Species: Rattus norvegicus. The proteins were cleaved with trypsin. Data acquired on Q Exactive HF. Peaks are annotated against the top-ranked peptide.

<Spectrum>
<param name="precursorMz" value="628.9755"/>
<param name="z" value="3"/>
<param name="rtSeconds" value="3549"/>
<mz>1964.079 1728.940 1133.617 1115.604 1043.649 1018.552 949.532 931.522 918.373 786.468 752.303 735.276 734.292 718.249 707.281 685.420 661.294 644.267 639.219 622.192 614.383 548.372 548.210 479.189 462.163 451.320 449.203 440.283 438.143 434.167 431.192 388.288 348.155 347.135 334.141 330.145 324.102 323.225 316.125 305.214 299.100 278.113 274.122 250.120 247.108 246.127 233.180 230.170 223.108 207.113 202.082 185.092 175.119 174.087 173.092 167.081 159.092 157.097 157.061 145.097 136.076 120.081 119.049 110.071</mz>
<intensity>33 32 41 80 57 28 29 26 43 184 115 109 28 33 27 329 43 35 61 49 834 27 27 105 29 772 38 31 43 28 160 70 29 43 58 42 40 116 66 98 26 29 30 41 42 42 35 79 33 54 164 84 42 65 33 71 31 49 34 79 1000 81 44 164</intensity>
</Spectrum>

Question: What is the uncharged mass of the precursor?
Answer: Using (m/z − 1.00728) × 3, the mass is 1883.905 Da.

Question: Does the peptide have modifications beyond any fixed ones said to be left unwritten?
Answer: The answer is yes: carbamidomethylation on C5 and a TMTpro tag on K13.

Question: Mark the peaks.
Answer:
y1 451.320
y2 614.383
y3 685.420
y4 786.468
y5 949.532
y7 1133.617
b2 202.082
b3 316.125
b4 479.189
b5 639.219
b6 752.303
y5-H2O 931.522
y6-H2O 1018.552
y7-H2O 1115.604
b3-NH3 299.100
b4-NH3 462.163
b5-NH3 622.192
b6-H2O 734.292
b6-NH3 735.276
b8-H2O 918.373
a2 174.087
int. TA-CO 145.097
int. PS-CO 157.097
int. PS-H2O 167.081
int. TA 173.092
int. PS 185.092
int. C(cam)L-CO 246.127
int. NY-CO 250.120
int. C(cam)L 274.122
int. NY 278.113
int. YC(cam) 324.102
int. PSY-H2O 330.145
int. PSY 348.155
int. NYC(cam) 438.143
int. PSYT 449.203
imm(Y) 136.076
cleaved tag 305.214

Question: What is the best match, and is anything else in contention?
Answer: NSNYC(cam)LPSYTAYK(tmtpro), 99%

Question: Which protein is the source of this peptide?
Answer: Ubiquitin carboxyl-terminal hydrolase 15 (Usp15, Q9R085), residues 231 to 243.

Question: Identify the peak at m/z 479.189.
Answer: m/z 479.189 is assigned as b4, that is, the first 4 residues (NSNY), charge 1+.